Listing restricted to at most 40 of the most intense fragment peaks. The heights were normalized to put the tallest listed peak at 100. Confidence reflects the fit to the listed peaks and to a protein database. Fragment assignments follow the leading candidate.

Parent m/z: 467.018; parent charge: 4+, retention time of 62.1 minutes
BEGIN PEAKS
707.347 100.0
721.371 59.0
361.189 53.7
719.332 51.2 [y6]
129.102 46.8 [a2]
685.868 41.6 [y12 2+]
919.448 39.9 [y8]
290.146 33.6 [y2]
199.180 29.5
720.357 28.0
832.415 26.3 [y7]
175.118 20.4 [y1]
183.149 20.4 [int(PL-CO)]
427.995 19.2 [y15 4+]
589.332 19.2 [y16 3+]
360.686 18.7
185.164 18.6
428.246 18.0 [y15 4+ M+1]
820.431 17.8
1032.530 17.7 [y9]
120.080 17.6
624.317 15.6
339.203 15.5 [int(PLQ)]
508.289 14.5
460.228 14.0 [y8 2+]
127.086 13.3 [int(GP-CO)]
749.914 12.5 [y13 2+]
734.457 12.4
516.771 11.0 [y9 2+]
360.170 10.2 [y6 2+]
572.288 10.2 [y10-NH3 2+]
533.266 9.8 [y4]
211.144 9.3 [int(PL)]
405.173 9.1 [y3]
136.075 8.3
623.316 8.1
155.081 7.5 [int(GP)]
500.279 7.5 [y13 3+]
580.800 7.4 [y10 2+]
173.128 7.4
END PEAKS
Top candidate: VGPLKPLQISLGEKDDR
How sure: confident
Chemical formula: C82H141N23O26
Calculated mass: 1864.0418 Da
Matched intensity: 55%
Cleavages seen: 13 of 16
Protein match: Uncharacterized protein (KIW84_070139, A0A9D4ZU21)
Residues: 198-214
Measured neutral mass: 1864.043 Da

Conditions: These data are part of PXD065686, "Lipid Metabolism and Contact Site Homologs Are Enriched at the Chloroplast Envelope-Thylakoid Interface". Sample: Lathyrus oleraceus. The digesting enzyme was trypsin. The data come from Orbitrap Eclipse.